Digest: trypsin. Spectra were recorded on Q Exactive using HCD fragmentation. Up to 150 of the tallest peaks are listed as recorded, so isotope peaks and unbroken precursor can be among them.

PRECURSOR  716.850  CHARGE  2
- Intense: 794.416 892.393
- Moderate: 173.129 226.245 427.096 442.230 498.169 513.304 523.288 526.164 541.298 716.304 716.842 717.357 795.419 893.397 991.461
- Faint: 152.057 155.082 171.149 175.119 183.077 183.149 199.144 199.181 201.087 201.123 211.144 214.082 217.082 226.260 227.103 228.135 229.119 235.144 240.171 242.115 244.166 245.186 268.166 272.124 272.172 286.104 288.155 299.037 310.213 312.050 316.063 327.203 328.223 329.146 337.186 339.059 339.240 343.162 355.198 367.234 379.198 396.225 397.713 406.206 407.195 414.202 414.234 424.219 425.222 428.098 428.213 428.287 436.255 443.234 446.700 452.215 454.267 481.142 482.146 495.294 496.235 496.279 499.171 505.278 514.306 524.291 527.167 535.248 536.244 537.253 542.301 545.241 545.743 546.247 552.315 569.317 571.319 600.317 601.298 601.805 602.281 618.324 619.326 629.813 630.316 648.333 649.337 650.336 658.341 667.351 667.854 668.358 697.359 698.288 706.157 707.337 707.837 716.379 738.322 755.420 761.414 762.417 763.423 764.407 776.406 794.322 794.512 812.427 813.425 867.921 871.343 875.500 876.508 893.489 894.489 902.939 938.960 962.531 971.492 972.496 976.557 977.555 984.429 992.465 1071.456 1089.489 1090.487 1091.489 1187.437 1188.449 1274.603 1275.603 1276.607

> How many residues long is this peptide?
The peptide is 14 residues long.

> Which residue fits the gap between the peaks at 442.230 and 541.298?
The interval measures 99.068 and matches valine (V), residue mass 99.068.

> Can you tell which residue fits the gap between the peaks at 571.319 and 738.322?
The residue mass of serine (S) with phosphorylation is 166.998, which matches the gap of 167.003.

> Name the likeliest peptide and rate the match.
SSGPIVPGS[Phospho]GPLER
Assignment confidence: 99%

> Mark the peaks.
155.082 = internal GP, 175.119 = y1, 183.149 = internal PI-CO, 211.144 = internal PI, 214.082 = b3-H2O, 242.115 = internal SGP, 268.166 = internal GPI, 310.213 = internal PIV, 329.146 = b4, 355.198 = internal SGPI, 367.234 = internal GPIV, 397.713 = y8-H3PO4(2+), 414.234 = a5, 424.219 = b5-H2O, 425.222 = b5-H2O+i, 442.230 = b5, 443.234 = b5+i, 446.700 = y8(2+), 496.235 = y9(2+), 513.304 = a6, 514.306 = a6+i, 523.288 = b6-H2O, 524.291 = b6-H2O+i, 541.298 = b6, 542.301 = b6+i, 552.315 = y11-H3PO4(2+), 571.319 = y5, 601.298 = y11(2+), 601.805 = y11(2+)+i, 629.813 = y12(2+), 630.316 = y12(2+)+i, 667.854 = p-H3PO4(2+), 668.358 = p-H3PO4(2+)+i, 697.359 = y7-H3PO4, 716.842 = p(2+), 738.322 = y6, 794.416 = y8-H3PO4, 795.419 = y8-H3PO4+i, 892.393 = y8, 893.397 = y8+i, 893.489 = y9-H3PO4, 894.489 = y9-H3PO4+i, 991.461 = y9, 992.465 = y9+i